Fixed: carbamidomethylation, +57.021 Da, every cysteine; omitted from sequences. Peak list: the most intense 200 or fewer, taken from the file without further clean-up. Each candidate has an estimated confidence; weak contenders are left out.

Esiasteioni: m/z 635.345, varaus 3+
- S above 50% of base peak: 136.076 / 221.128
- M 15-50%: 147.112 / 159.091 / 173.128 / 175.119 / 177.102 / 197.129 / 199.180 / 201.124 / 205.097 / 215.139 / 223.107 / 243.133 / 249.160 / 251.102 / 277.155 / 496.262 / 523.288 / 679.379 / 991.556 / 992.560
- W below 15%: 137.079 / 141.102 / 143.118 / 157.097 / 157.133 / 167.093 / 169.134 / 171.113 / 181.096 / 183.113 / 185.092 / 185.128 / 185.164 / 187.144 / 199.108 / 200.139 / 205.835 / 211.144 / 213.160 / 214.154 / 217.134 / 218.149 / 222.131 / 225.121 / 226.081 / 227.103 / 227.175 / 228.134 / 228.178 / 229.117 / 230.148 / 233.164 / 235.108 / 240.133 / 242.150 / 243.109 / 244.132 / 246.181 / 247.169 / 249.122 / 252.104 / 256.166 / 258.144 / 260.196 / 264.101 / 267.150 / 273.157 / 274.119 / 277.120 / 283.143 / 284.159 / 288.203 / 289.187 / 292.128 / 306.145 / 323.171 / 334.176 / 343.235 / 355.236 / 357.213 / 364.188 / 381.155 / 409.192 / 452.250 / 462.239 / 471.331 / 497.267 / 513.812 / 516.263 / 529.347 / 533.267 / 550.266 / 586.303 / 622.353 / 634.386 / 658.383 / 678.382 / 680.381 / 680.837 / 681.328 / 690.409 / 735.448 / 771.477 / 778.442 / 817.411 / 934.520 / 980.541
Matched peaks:
m/z 147.112: y1
m/z 218.149: y2
m/z 289.187: y3
m/z 452.250: y4
m/z 523.288: y5
m/z 622.353: y6
m/z 679.379: y7
m/z 778.442: y8
m/z 980.541: y10
m/z 205.097: b2
m/z 292.128: b3
m/z 200.139: y2-18
m/z 201.124: y2-17
m/z 274.119: b3-18
m/z 550.266: b5-18
m/z 177.102: a2
m/z 228.134: internal-GVA
m/z 240.133: internal-VTG-18
m/z 256.166: internal-VGV
m/z 258.144: internal-VTG
m/z 306.145: internal-AYA
m/z 334.176: internal-VAY
m/z 357.213: internal-VTGV
m/z 364.188: internal-SYL
m/z 136.076: Y immonium
m/z 137.079: Y immonium 13C
m/z 680.381: y7 13C
Interpretation: GFSYLVTGVTTVGVAYAAK
Certainty: 99%
PTMs: none; Molecular formula: C89H138N20O26; Theoretical neutral mass: 1903.0091 Da; Share of listed intensity explained: 38%; Bond coverage: 11 of 18; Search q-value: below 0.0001; Observed mass: 1903.013 Da

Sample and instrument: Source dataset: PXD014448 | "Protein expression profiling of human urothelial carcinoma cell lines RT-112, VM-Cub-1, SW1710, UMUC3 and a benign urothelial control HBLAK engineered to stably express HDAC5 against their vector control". Origin (species): Homo sapiens. Experimental condition: strain: SW1710; material: cultured cells; genotype: empty vector control; health: urothelial carcinoma; medium: DMEM GlutaMAX with 10% fetal calf serum. Proteins were proteolysed with trypsin. Mass spectrometer: Q Exactive. Fragmentation method: HCD.